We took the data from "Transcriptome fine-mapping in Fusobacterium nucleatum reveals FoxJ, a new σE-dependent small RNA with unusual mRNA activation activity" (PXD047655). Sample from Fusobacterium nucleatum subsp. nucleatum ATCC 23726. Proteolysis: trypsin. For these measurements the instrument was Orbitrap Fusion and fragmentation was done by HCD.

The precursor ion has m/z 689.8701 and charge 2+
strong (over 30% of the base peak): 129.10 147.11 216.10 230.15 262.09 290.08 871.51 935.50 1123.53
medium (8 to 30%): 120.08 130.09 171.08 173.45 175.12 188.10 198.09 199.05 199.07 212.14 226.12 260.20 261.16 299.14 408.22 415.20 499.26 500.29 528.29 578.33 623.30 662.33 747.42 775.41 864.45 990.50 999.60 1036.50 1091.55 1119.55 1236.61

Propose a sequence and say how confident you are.
RGGVEYISQELK 99%

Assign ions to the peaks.
y1-H2O (129.10) | y1-NH3 (130.09) | y1 (147.11) | y2 (260.20) | b5 (499.26) | b6 (662.33) | a7 (747.42) | b7 (775.41) | b9 (990.50) | a10 (1091.55) | b10 (1119.55)